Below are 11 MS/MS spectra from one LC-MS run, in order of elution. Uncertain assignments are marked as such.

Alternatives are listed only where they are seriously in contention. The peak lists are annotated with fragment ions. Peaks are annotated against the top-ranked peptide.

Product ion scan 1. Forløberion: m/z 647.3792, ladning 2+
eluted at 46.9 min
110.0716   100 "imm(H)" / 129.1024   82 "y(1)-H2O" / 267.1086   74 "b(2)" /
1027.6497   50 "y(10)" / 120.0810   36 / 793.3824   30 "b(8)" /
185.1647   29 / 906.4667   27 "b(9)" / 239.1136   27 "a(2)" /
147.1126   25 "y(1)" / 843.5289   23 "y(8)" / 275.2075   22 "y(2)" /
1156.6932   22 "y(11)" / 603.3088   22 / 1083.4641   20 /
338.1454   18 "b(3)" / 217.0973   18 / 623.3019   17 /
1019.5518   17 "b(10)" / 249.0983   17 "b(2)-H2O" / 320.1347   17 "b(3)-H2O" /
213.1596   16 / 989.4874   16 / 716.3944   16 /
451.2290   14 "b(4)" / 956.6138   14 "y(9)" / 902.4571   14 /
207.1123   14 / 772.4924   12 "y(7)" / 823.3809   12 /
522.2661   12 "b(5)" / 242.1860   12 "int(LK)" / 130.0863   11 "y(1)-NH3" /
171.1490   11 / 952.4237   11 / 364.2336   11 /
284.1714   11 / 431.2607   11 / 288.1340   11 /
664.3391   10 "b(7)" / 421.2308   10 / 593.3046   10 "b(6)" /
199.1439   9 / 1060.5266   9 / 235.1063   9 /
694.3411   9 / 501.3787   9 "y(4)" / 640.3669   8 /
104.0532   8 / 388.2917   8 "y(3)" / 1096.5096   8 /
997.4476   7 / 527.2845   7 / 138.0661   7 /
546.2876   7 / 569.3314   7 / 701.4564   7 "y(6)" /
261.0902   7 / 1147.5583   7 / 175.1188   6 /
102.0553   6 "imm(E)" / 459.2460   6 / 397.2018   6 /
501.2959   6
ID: HEALAAAELLKK (prob. 0.99)

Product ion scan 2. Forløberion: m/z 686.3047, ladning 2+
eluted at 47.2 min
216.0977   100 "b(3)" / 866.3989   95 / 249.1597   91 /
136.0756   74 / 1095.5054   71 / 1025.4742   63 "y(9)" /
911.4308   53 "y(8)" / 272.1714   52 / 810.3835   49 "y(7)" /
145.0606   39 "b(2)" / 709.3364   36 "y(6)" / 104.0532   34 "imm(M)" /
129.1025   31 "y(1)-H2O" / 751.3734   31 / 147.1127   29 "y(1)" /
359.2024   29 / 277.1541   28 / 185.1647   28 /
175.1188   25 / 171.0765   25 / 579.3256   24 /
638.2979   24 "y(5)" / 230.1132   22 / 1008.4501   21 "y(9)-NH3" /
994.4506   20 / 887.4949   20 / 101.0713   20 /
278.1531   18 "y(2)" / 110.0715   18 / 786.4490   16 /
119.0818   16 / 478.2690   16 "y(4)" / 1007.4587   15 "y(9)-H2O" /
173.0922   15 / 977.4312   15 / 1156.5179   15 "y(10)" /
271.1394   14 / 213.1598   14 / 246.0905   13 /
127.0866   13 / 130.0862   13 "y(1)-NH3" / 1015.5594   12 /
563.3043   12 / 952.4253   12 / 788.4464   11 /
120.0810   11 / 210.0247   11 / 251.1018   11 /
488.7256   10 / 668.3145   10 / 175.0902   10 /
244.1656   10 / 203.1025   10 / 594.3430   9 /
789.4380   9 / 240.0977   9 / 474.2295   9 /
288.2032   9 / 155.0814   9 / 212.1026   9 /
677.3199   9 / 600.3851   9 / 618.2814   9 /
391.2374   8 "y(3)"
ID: SGAMNTTAC(cam)SLMK (prob. 0.99)

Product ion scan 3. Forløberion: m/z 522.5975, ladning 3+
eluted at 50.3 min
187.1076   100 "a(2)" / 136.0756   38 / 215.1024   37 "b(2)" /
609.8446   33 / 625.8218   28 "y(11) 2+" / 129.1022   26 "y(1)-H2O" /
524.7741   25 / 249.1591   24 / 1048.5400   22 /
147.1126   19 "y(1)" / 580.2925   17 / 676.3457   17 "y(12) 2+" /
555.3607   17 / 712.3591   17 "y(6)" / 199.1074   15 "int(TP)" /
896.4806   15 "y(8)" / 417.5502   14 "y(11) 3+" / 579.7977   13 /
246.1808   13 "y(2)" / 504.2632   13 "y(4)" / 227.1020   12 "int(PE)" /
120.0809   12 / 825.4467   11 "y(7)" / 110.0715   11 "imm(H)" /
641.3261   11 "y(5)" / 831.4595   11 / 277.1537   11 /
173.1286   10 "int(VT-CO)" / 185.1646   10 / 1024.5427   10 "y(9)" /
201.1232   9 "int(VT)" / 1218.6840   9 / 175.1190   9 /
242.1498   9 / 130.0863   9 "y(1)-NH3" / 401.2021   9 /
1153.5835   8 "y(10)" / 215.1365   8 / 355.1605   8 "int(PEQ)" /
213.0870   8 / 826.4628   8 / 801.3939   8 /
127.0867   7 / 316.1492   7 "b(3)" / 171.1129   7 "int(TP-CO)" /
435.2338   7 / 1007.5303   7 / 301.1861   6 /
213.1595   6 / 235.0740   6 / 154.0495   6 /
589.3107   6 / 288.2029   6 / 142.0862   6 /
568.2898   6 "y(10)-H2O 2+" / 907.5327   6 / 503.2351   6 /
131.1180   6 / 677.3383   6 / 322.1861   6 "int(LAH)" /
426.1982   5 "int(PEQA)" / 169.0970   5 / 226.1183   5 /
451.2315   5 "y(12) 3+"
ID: DVTPEQALAHEEVK (prob. 0.99)

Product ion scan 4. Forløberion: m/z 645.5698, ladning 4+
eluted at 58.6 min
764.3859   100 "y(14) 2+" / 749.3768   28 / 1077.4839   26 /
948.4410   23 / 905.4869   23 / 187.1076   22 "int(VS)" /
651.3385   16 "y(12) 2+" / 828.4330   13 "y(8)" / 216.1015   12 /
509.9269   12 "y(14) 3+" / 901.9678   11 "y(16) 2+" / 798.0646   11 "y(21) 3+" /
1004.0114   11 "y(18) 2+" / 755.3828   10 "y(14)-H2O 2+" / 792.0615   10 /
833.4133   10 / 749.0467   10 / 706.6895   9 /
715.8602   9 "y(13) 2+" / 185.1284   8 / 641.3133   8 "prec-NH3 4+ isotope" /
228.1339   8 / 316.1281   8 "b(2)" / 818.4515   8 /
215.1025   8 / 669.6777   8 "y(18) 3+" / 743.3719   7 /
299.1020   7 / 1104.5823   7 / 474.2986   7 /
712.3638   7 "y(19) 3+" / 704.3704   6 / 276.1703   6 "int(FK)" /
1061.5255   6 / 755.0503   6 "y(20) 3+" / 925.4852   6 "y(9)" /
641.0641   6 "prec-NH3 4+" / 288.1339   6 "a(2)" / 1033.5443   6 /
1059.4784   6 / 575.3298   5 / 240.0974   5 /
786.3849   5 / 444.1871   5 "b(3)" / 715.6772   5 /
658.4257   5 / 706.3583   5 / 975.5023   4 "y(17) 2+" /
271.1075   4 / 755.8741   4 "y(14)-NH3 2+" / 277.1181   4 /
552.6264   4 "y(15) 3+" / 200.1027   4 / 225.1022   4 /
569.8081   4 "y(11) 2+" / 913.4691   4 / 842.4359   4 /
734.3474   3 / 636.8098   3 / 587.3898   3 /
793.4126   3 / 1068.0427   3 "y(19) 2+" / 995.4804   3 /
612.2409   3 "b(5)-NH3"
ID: WEQQGFFKPEYGRPNVSAANPR as its M+1 isotope (prob. 0.90)

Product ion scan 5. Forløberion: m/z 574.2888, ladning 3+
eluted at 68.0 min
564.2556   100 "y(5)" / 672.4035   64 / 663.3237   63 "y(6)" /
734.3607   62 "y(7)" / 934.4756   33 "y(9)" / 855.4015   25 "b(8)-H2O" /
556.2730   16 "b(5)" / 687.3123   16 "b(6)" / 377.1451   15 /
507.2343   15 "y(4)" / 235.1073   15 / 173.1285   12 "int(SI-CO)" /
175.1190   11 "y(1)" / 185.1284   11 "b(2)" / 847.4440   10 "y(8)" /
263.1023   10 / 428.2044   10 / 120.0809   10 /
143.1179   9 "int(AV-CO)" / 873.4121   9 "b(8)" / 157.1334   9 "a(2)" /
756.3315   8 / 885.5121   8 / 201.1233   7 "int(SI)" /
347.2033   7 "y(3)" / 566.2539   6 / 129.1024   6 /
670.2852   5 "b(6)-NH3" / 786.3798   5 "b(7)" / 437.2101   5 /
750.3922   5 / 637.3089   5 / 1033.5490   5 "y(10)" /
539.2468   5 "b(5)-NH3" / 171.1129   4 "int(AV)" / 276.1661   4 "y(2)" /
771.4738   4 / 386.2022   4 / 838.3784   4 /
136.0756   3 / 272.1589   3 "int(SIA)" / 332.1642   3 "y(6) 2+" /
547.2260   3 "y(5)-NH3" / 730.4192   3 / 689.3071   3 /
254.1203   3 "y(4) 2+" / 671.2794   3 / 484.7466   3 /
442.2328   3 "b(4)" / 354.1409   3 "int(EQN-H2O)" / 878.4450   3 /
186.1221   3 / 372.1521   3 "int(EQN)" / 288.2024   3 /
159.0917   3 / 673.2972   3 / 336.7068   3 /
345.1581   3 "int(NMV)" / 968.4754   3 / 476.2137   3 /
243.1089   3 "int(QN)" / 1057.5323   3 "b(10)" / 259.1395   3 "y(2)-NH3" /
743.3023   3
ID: IAEQNMVSIAVGC(cam)ATR as its M+1 isotope (prob. 0.90)

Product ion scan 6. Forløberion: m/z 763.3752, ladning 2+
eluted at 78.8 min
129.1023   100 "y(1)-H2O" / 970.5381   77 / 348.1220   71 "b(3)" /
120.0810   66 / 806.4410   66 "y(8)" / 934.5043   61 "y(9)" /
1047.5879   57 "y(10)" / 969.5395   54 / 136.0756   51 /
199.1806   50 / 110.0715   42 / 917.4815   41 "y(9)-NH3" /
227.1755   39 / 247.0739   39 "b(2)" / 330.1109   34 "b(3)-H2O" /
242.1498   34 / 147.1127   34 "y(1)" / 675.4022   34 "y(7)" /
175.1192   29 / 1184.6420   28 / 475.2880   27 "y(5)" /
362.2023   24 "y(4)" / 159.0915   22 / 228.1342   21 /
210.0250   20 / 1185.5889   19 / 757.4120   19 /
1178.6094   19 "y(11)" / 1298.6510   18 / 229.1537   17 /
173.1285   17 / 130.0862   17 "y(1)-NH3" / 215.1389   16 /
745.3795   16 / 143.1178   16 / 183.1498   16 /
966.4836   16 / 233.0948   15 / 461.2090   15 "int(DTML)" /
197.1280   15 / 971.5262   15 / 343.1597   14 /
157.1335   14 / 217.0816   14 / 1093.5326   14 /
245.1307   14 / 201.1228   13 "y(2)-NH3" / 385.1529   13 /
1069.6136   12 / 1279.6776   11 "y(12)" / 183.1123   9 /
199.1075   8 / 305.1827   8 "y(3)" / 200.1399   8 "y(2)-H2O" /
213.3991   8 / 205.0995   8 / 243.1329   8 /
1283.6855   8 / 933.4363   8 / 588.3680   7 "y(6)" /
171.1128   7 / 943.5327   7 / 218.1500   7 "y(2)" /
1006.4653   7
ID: MDTMLQMSILGSAK (prob. 0.99)

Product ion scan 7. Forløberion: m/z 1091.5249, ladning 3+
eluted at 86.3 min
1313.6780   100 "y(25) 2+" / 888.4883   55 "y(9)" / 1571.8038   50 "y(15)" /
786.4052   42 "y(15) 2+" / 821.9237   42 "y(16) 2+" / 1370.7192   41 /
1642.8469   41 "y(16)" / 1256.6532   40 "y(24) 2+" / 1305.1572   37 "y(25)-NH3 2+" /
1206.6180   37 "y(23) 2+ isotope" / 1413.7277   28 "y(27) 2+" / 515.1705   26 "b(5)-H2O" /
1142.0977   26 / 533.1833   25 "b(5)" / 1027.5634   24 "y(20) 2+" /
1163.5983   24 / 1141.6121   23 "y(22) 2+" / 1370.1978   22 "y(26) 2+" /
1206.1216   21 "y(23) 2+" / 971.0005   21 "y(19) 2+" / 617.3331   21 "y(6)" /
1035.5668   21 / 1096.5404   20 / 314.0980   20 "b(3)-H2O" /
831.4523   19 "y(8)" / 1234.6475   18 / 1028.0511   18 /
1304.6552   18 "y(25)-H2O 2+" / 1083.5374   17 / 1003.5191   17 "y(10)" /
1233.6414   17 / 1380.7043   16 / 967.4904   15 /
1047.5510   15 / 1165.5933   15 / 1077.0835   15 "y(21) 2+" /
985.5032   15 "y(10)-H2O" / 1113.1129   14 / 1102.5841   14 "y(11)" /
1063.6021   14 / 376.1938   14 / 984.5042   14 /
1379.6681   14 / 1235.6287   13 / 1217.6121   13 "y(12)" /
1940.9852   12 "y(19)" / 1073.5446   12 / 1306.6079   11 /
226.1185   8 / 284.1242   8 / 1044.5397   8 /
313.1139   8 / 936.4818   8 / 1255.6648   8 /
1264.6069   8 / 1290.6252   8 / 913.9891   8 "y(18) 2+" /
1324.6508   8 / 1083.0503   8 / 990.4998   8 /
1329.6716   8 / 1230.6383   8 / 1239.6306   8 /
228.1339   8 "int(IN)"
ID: DSENSINTEEVINAIAPEKDVDGLTSINAGR as its M+1 isotope (prob. 0.75) / DSENSIN(deam)TEEVINAIAPEKDVDGLTSINAGR (prob. 0.15)

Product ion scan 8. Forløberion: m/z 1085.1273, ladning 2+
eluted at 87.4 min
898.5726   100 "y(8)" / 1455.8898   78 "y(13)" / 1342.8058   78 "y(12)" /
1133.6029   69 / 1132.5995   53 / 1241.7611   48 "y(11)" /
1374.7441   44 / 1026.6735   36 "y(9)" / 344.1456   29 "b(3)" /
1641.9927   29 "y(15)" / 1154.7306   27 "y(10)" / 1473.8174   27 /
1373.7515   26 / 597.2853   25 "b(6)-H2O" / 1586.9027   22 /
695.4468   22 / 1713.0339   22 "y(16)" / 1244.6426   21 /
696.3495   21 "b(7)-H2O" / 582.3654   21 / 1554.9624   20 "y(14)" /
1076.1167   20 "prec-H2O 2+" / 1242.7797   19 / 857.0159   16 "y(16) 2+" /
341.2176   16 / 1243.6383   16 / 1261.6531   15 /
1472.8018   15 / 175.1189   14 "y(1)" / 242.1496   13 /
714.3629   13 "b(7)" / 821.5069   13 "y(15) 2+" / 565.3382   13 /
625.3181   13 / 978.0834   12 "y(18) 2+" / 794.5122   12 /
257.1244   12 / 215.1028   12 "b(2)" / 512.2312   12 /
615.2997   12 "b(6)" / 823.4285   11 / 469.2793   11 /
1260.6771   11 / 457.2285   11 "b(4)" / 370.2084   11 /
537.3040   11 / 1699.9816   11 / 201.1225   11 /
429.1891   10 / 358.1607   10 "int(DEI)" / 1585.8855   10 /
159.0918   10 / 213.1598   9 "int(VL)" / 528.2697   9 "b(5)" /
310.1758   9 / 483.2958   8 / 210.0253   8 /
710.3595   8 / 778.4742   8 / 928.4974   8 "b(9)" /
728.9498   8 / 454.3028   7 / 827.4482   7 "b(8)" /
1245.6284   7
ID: VDEIASVLTSQKPSVLLTLR (prob. 0.99)

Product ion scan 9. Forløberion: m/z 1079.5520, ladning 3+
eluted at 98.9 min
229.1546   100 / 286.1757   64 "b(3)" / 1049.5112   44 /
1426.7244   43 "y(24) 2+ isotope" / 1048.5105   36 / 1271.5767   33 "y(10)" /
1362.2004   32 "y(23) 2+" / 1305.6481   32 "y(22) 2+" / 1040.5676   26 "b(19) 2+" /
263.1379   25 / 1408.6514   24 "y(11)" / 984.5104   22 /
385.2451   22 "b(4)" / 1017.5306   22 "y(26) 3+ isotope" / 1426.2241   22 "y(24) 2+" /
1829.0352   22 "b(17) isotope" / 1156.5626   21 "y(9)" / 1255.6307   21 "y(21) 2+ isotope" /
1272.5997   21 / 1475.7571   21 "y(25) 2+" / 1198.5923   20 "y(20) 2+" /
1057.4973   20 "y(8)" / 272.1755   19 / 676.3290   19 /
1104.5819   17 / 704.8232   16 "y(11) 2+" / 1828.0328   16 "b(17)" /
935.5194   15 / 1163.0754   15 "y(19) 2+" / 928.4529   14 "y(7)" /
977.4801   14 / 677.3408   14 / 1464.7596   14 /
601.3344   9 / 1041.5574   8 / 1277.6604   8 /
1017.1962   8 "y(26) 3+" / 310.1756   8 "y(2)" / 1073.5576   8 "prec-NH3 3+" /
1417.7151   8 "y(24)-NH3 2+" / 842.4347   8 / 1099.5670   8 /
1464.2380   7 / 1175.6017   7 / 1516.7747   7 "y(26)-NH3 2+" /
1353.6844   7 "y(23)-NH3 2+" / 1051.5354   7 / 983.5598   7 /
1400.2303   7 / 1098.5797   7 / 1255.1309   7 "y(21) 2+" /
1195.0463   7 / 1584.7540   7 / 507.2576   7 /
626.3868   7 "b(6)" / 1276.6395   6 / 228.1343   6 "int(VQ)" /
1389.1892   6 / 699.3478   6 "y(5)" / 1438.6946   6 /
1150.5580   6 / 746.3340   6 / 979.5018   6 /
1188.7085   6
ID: SVVVQLTLAFREGTINVHDVETQFNQYK as its M+1 isotope (prob. 0.90)

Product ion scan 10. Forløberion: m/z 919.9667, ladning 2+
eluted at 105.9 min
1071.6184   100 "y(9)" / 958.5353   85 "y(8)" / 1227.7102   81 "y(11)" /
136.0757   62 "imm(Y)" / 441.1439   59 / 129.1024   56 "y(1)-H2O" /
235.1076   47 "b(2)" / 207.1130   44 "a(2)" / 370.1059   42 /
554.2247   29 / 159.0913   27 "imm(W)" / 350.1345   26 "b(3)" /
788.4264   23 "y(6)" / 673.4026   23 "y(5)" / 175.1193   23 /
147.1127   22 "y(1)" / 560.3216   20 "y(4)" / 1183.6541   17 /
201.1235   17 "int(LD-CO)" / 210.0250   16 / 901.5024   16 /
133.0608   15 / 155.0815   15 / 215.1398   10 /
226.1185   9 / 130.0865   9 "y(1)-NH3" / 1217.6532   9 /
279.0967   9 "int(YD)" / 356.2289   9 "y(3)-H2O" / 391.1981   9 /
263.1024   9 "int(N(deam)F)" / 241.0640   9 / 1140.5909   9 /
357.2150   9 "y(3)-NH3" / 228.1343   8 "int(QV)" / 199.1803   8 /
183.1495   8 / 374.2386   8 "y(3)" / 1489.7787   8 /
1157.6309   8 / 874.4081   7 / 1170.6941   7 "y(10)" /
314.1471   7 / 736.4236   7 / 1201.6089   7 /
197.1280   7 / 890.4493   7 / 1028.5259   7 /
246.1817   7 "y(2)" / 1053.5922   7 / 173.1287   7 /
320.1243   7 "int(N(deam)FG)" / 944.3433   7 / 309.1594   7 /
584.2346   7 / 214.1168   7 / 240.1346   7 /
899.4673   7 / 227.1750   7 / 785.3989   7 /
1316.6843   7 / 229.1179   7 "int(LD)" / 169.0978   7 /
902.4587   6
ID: AYDN(deam)FGVLGLDLWQVK (prob. 0.98)

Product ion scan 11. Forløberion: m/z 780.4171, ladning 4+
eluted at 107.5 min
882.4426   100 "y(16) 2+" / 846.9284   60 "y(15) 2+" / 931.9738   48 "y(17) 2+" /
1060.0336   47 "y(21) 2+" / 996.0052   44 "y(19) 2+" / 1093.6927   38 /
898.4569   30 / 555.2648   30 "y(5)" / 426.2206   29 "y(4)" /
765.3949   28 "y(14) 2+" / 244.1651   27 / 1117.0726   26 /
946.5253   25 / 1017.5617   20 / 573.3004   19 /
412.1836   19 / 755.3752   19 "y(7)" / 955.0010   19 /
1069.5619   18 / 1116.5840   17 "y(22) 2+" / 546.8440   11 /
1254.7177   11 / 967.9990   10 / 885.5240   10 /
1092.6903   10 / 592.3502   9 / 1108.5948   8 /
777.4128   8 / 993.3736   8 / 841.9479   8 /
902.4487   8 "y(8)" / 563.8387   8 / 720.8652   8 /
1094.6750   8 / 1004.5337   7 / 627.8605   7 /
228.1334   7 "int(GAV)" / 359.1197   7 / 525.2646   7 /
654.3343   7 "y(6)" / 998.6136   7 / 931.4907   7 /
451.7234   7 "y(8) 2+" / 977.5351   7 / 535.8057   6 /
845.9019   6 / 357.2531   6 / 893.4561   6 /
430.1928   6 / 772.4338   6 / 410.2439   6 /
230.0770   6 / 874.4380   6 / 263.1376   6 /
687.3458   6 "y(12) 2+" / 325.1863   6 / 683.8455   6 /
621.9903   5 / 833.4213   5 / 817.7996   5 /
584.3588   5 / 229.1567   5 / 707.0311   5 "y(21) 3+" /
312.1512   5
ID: (carb)-M(ox)GTALKLLLGAGAVAYGVRESVFTVEGGHR (prob. 0.85)

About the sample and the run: Species: Homo sapiens. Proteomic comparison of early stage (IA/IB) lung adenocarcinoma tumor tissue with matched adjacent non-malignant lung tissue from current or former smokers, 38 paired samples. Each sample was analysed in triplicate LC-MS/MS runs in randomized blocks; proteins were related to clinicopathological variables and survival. The sample: material: lung tissue; clinical group: lung adenocarcinoma tumor; method: nanoLC-MS/MS, Q Exactive Plus, data-dependent, label-free. Precursor fragmentation: HCD.